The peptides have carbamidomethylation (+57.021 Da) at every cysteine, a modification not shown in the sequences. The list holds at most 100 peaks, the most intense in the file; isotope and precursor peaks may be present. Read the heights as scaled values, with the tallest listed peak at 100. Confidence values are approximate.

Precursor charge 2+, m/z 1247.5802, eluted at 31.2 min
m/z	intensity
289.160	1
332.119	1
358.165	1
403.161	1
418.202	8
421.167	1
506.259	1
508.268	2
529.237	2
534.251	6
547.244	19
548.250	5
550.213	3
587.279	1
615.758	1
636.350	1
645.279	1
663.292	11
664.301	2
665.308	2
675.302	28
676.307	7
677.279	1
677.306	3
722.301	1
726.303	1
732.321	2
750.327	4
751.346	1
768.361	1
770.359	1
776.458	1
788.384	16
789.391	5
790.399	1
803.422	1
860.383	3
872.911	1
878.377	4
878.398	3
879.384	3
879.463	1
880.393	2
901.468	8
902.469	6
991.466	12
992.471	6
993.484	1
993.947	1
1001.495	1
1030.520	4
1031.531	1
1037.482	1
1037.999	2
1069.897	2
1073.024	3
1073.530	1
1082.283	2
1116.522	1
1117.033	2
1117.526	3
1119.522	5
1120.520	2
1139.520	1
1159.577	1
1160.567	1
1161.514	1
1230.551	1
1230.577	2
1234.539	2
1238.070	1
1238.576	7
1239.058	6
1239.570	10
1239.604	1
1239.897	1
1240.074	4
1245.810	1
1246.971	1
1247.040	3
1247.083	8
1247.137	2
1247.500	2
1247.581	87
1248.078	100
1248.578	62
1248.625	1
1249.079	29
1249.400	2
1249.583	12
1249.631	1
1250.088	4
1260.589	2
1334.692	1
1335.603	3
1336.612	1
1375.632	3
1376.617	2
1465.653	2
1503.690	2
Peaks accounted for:
- 289.160: y2
- 418.202: y3
- 547.244: y4
- 675.302: y5
- 788.384: y6
- 901.468: y7
- 1030.520: y8
- 1159.577: y9
- 1260.589: y10
- 1375.632: y11
- 1503.690: y12
- 872.911: y14^2
- 1037.482: y17^2
- 1073.024: y18^2
- 1116.522: y19^2
- 421.167: b4
- 534.251: b5
- 663.292: b6
- 750.327: b7
- 878.398: b8
- 991.466: b9
- 1119.522: b10
- 1234.539: b11
- 1335.603: b12
- 529.237: y4-H2O
- 332.119: b3-H2O
- 403.161: b4-H2O
- 645.279: b6-H2O
- 732.321: b7-H2O
- 860.383: b8-H2O
- 506.259: a5
- 1238.576: precursor-H2O^2
- 1239.058: precursor-NH3^2
- 1247.581: precursor^2
- 548.250: y4 13C
- 664.301: b6 13C
- 665.308: b6 13C2
- 676.307: y5 13C
- 677.306: y5 13C2
- 789.391: y6 13C
- 790.399: y6 13C2
- 902.469: y7 13C
- 992.471: b9 13C
- 1031.531: y8 13C
- 1073.530: y18^2 13C
- 1117.033: y19^2 13C
- 1117.526: y19^2 13C2
- 1120.520: b10 13C
- 1239.570: precursor-NH3^2 13C
- 1240.074: precursor-NH3^2 13C2
- 1248.078: precursor^2 13C
- 1248.578: precursor^2 13C2
- 1249.079: precursor^2 13C3
- 1336.612: b12 13C
Best match: DFSALESQLQDTQ[+0.9840]ELLQEENR (prob. 0.98)
Elemental formula: C104H164N28O43; Mass error: -1.9 ppm; Backbone bonds with an ion: 18 of 20; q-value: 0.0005; From protein: Myosin-9 (MYH9, P35579); Residues: 1302-1322; Taxon: Homo sapiens; Stretches of unproven order: D1-F2, N20-R21

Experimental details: The sample was taken from Homo sapiens. Protein digestion was performed with trypsin. These spectra were measured on Bruker Daltonics timsTOF series.